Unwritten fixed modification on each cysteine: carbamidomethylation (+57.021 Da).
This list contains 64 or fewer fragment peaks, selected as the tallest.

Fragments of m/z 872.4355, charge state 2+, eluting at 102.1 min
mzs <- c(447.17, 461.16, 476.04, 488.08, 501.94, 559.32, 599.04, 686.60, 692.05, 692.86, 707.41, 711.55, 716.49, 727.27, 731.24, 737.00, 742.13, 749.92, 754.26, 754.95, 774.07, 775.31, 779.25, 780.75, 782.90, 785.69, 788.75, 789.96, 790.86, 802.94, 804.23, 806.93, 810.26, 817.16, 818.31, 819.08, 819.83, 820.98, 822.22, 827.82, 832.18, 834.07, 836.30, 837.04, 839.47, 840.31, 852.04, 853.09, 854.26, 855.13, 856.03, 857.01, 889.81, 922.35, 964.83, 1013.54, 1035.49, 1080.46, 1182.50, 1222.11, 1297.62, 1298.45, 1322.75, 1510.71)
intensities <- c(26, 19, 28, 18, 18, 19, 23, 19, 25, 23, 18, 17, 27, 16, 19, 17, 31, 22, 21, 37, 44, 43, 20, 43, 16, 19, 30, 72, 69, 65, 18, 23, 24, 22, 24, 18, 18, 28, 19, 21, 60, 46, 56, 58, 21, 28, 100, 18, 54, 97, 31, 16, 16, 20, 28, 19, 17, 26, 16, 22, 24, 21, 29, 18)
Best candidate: N[Deamidated]FAIDFLM[Oxidation]GGVSAAVSK
Est. probability: 35%
Alternatives: N[Deamidated]FALDFLM[Oxidation]GGVSAAVSK, 15%; anything else, 50%
Peaks accounted for under the best match: 447.17 = b4, 922.35 = y10, 1035.49 = y11, 1182.50 = b11 or y12, 1297.62 = y13, 1298.45 = y13+i, 1322.75 = b13-H2O, 1510.71 = b15

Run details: The digestion used trypsin. Fragmentation was carried out by CID. Fragment m/z values are accurate only to about 0.5.